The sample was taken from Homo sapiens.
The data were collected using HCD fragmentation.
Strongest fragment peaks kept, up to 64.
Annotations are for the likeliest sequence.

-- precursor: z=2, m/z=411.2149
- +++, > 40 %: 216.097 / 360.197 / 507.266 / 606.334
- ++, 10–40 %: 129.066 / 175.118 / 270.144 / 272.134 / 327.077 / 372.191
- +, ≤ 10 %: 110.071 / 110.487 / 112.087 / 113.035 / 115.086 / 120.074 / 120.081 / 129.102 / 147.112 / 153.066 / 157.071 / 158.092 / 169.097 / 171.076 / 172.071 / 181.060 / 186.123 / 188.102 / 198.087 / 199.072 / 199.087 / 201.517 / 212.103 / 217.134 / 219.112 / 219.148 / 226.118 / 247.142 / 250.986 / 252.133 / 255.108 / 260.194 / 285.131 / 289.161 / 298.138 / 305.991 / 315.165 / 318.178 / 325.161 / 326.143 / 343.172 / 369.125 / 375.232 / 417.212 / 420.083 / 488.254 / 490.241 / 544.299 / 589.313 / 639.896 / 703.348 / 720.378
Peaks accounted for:
y1 +R	175.118
y2 +N	289.161
y3 +A	360.197
y4 +F	507.266
y5 +V	606.334
y6 +N	720.378
b2 +TN	216.097
b3 +V	315.165
y1-NH3	158.092
y2-NH3	272.134
y3-NH3	343.172
y4-NH3	490.241
y5-NH3	589.313
y6-NH3	703.348
b2-H2O	198.087
b2-NH3	199.072
b3-NH3	298.138
a2	188.102
int FA	219.112
int VF-CO	219.148
int VF	247.142
int VFA	318.178
immonium R-NH3	112.087
immonium F	120.081
Shortlist: {"TNVFANR": "very high"}
Modified residues: none; Molecular formula: C35H56N12O11; Calculated mass: 820.4192 Da; Bonds covered: 6 of 6; Protein: Phosphoserine phosphatase (PSPH, P78330); Location: 128-134; Neutral mass: 820.415 Da